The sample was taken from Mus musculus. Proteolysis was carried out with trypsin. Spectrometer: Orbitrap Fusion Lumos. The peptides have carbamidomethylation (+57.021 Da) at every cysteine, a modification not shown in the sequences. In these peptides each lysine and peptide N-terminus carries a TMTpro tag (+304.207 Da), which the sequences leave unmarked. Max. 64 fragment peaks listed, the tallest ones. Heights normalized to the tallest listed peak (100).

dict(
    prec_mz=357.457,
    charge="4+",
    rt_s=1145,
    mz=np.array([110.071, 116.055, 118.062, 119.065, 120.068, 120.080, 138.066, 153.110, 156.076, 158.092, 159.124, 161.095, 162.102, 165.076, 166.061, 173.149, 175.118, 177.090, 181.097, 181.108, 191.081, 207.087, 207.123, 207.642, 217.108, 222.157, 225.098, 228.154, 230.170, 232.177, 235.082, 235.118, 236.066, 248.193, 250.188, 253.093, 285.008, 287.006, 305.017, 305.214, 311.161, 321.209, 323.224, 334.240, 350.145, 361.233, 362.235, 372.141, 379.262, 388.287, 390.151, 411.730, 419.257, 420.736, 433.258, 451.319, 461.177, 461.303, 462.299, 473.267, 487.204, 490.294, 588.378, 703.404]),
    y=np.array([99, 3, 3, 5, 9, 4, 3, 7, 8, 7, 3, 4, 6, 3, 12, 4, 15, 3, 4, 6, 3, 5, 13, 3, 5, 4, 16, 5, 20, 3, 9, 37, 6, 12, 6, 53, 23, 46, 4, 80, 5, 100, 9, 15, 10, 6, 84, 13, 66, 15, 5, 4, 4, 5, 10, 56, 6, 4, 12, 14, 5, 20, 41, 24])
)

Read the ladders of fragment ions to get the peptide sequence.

The precursor m/z of 357.457 at charge 4+ translates to a neutral mass of 1425.799 Da.

y series, read from the C-terminus, starting from water plus a proton (19.018):
y1 451.319: +432.301 = K(+304.21)
y2 588.378: +137.059 = H
y3 703.404: +115.026 = D
Beyond the last y ion, up to the whole peptide (MH+): 723.40 = a gap (residues unknown)

b ladder, starting at 1.007 for a proton, read from the N-terminus:
b1 362.235: +361.228 = G with the terminal +304.21
b2 490.294: +128.059 = Q

Between the cleavages of b 490.294 and y 703.404, by the precursor mass: 234.12 = a gap (could be A + Y, or F + S, or H + P, in either order)

Putting the steps together: GQ<gap 234.12>DHK. This is not a full sequence.

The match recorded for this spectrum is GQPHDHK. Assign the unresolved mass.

PH accounts for the 234.12 gap (calc. 234.112).
Total: 1425.797 Da calculated, 1425.799 Da from the precursor.

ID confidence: almost certain
Identified fragments: 451.319 -> y_1, 588.378 -> y_2, 703.404 -> y_3, 420.736 -> y_4++, 362.235 -> b_1, 490.294 -> b_2, 411.730 -> y_4-H2O++, 473.267 -> b_2-NH3, 334.240 -> a_1, 462.299 -> a_2, 350.145 -> internal PHD, 390.151 -> internal HDH, 487.204 -> internal PHDH, 110.071 -> immonium H, 305.214 -> tag ion